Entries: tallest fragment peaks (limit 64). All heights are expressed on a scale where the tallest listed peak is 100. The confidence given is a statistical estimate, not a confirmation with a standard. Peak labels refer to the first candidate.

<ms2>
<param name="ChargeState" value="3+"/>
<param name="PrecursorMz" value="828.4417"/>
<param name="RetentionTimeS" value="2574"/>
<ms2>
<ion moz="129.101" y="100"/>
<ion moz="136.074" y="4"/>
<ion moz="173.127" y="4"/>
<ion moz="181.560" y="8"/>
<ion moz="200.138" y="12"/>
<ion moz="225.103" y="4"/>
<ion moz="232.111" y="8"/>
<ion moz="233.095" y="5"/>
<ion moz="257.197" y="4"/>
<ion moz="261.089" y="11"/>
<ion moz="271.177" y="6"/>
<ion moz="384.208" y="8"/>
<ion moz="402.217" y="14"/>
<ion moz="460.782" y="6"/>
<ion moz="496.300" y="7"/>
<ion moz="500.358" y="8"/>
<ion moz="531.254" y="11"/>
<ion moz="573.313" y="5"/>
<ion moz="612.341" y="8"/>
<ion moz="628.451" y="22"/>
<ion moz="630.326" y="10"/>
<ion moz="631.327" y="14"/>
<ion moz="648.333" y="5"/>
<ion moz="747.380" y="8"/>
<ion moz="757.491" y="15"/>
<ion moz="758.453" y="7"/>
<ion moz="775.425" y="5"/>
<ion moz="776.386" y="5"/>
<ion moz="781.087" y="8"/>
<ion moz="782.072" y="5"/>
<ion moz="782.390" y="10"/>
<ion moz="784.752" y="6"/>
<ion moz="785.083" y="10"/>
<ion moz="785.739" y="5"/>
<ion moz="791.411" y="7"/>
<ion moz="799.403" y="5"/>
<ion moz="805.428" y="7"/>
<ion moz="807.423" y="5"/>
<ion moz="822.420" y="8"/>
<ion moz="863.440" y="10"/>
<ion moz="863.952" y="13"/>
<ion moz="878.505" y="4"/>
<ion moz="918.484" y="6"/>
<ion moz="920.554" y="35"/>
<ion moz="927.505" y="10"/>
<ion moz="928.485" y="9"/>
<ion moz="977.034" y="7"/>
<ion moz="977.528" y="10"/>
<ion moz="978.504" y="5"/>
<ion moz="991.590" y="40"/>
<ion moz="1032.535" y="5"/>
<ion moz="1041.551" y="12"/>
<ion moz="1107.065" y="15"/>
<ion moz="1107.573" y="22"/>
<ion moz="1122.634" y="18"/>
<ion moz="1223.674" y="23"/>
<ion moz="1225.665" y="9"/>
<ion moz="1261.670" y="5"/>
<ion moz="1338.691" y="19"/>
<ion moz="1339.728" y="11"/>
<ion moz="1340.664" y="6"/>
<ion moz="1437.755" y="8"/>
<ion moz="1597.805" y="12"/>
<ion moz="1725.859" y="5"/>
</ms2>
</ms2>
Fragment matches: y_8 at 991.59; y_7 at 920.55; y_10 at 1223.67; y_18^2 iso1 at 1107.57; y_5 at 628.45; y_11 at 1338.69; y_9 at 1122.63; y_6 at 757.49; y_18^2 at 1107.07; b_4 at 402.22; y_13 at 1597.81; AK internal at 200.14; y_17^2 at 1041.55; b_5 at 531.25; ME internal at 261.09; b_14^2 at 782.39; y_14^2 at 863.44; y_16^2 iso1 at 977.53; y_15^2 at 927.51; b_6 at 630.33; b_4-H2O at 384.21; y_19^3 at 781.09; y_10^2 at 612.34; y_4 at 500.36; y_12 at 1437.76; y_16^2 at 977.03; y_8^2 at 496.30; b_3 at 271.18; y_7^2 at 460.78; y_15-H2O^2 at 918.48; y_13^2 at 799.40; TM internal at 233.10; b_10^2 at 573.31; y_17-H2O^2 at 1032.54; KK internal at 257.20; immonium Y at 136.07
Best candidate: AAKMEVKKC[Carbamidomethyl]VDTMAYEKRVLI (0.99)
Mods: carbamidomethylation on C9
Molecular formula: C108H187N29O31S3
Precursor mass error: -3.1 ppm
Share of listed intensity explained: 60%
Bond coverage: 16 of 20
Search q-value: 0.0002
Protein's organism: Homo sapiens
Order not fixed by the main ion series: R18-I21

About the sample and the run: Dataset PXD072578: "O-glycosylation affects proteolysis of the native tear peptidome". The sample under study is from Homo sapiens. No enzymatic digestion preceded the measurement of these peptides. Note that the data were acquired on Orbitrap Eclipse with HCD fragmentation.